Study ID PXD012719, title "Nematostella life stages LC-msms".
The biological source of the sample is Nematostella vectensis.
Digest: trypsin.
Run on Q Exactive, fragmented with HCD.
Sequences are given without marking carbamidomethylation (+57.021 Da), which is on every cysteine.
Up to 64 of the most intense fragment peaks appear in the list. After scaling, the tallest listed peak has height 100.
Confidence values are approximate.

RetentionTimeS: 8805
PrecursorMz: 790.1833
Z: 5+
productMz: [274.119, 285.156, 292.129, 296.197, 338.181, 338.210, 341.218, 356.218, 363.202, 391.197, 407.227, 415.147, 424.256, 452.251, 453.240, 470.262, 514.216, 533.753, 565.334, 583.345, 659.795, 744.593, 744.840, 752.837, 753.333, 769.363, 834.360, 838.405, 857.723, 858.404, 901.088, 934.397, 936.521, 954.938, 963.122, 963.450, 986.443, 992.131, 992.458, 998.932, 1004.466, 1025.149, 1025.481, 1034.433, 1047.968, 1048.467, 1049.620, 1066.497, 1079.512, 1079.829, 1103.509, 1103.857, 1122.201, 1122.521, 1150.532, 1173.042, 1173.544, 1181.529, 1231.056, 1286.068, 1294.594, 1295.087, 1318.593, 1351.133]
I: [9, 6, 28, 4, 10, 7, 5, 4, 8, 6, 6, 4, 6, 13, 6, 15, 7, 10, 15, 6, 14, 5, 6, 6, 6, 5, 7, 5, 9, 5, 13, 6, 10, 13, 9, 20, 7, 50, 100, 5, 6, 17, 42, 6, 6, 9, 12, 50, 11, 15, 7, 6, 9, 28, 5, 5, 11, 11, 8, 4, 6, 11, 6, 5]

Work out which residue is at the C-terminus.
R, arginine.

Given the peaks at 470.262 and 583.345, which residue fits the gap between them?
The spacing of 113.083 matches leucine or isoleucine (L/I), whose residue mass is 113.084.

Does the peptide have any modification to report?
No, none.

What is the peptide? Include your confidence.
ELLNIGAYVSWIQDHLVQAEYWHDPMNEKEYR
How sure: very strong

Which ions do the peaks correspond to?
m/z 992.46: y23+++ iso1
m/z 992.13: y23+++
m/z 1066.50: y8
m/z 1025.48: y24+++ iso1
m/z 292.13: int(GAY)
m/z 963.45: y22+++ iso1
m/z 1025.15: y24+++
m/z 470.26: b4
m/z 565.33: b5-H2O
m/z 659.80: y10++
m/z 901.09: y21+++
m/z 452.25: b4-H2O
m/z 1181.53: y9
m/z 1173.54: y18++ iso1
m/z 1295.09: y20++ iso1
m/z 1079.51: y25+++
m/z 533.75: y8++
m/z 338.18: y2
m/z 1048.47: y16++ iso1
m/z 963.12: y22+++
m/z 274.12: int(SW)
m/z 1122.20: y27+++
m/z 338.21: b3-H2O
m/z 834.36: y12++
m/z 753.33: y11++ iso1
m/z 1047.97: y16++
m/z 1318.59: y10
m/z 934.40: y14++
m/z 752.84: y11++
m/z 453.24: b4-NH3
m/z 583.35: b5
m/z 391.20: int(GAYV)
m/z 1294.59: y20++
m/z 285.16: int(NIG)
m/z 1351.13: y21++
m/z 341.22: int(LLN)
m/z 1173.04: y18++
m/z 838.41: y6
m/z 1286.07: y20-NH3++
m/z 356.22: b3